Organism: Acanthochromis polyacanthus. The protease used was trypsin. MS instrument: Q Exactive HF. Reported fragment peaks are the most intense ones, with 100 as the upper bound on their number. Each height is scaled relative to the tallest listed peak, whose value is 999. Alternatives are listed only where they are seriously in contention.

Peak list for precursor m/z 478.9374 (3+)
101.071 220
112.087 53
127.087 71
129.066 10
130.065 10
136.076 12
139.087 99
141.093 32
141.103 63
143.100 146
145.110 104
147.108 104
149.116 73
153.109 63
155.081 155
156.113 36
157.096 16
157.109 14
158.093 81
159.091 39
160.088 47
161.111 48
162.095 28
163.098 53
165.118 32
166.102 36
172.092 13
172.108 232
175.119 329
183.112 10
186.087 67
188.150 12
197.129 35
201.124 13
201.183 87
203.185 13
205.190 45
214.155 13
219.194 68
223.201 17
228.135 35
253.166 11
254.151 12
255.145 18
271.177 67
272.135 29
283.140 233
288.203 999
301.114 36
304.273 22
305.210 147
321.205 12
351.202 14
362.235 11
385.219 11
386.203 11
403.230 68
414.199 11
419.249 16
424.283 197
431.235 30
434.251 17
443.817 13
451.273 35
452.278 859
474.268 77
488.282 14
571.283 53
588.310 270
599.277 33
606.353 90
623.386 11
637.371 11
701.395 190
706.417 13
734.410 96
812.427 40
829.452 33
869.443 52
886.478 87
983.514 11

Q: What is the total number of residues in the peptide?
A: 10 residues.

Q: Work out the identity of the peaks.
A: 175.119 [y1 +R], 288.203 [y2 +L], 403.230 [y3 +D], 474.268 [y4 +A], 588.310 [y5 +N], 701.395 [y6 +L], 351.202 [y6++], 829.452 [y7 +Q], 886.478 [y8 +G], 983.514 [y9 +P], 452.278 [b1 +[iTRAQ8plex]-F], 606.353 [b3 +PG], 734.410 [b4 +Q], 157.109 [y1-H2O], 158.093 [y1-NH3], 271.177 [y2-NH3], 385.219 [y3-H2O], 386.203 [y3-NH3], 571.283 [y5-NH3], 812.427 [y7-NH3], 869.443 [y8-NH3], 424.283 [a1], 706.417 [a4], 127.087 [internal PG-CO], 155.081 [internal PG], 186.087 [internal GQ], 228.135 [internal LN], 283.140 [internal PGQ], 301.114 [internal NAD], 414.199 [internal LNAD], 101.071 [Q immonium], 112.087 [R-NH3 immonium], 305.210 [cleaved tag]

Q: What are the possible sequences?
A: {"[iTRAQ8plex]-FPGQLNADLR": 0.99}